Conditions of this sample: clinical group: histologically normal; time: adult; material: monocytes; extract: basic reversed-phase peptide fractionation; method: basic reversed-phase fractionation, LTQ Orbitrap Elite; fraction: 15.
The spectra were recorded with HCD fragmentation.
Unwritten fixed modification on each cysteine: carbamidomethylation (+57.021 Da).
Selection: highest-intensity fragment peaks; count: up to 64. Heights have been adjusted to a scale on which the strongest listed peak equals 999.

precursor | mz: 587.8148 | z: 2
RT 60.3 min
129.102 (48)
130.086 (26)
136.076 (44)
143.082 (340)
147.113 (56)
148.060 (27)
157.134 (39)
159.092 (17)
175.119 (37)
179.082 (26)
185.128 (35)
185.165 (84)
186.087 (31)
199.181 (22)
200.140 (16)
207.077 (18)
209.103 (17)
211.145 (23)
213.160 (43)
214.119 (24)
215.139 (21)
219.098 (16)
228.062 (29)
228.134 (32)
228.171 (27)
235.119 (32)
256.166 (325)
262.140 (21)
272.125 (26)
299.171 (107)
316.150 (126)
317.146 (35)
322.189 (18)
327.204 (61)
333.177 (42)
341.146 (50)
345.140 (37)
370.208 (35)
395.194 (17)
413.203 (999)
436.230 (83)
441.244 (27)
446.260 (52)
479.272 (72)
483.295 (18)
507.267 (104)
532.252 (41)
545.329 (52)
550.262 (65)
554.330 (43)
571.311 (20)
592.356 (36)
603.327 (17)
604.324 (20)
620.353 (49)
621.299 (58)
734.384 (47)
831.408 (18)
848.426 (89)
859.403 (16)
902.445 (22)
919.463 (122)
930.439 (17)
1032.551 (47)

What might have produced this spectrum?
[+43.0058]-VLANLAHPPAE
Certainty: 99%

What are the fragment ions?
ion	m/z
b1+	143.08
y1+	148.06
int. LA-CO	157.13
int. LA	185.13
int. AN	186.09
int. NL-CO	200.14
int. AH	209.10
y2+	219.10
int. NL	228.13
a2+	228.17
int. HP	235.12
b2+	256.17
int. LAN	299.17
y3+	316.15
int. LAH	322.19
b3+	327.20
int. ANLA	370.21
y4-H2O+	395.19
y4+	413.20
int. NLAH	436.23
b4+	441.24
y5-H2O+	532.25
y5+	550.26
b5+	554.33
y6+	621.30
y7+	734.38
y8+	848.43
y9-NH3+	902.45
y9+	919.46
y10+	1032.55

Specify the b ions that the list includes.
b1, b2, b3, b4 and b5.

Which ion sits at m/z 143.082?
m/z 143.082 is identified as b1+, representing the first residue (V), charge 1+.